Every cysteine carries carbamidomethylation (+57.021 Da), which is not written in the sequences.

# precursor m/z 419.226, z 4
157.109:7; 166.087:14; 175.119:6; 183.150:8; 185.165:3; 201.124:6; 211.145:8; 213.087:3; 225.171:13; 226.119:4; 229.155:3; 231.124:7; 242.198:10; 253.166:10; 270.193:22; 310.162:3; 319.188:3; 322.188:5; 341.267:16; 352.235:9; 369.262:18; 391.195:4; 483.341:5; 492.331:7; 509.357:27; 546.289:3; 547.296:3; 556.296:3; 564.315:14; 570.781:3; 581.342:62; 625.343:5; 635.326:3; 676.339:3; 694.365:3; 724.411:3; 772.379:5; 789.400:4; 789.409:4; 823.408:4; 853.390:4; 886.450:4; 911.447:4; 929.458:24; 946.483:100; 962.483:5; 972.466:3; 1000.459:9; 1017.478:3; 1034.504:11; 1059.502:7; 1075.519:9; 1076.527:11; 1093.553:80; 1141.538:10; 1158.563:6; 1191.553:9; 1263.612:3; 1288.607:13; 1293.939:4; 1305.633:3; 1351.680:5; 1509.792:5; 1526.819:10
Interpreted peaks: y(1) (166.087); y(2) (322.188); y(3)++ (226.119); y(5) (694.365); y(6) (823.408); y(8) (1093.553); y(10) (1305.633); b(2) (270.193); b(3) (369.262); b(5) (581.342); y(7)-NH3 (962.483); y(8)-NH3 (1076.527); y(9)-NH3 (1191.553); y(10)-NH3 (1288.607); b(2)-NH3 (253.166); b(3)-NH3 (352.235); b(5)-NH3 (564.315); a(2) (242.198); a(3) (341.267); int(PD) (213.087); int(NRER) (556.296)
ID: RLVPDNRERSERF
Confidence: high, 99%
Explained intensity: 46%
Cleavages seen: 8 of 12
Protein: Protein LTV1 homolog (T23D8.3, O02327)
Location: 17-29
Taxon: Caenorhabditis elegans
Neutral mass: 1672.875 Da
Residues the ladder does not order: R1-L2, P4-D5, N6-R7, R9-S10

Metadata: Organism(s): Caenorhabditis elegans. Recorded for this sample: strain: syp-4::ha(ie29); gfp::cosa-1(meIs8); genotype: HA-tagged SYP-4, GFP-tagged COSA-1; material: meiotic nuclei from germline; time: young adult (48 hours after L1); medium: peptone-enriched nematode growth medium with E. coli OP50; treatment: bait: anti-HA antibody (SYP-4::HA); extract: anti-HA immunoprecipitation, in-gel digestion. Proteolytic enzyme: chymotrypsin.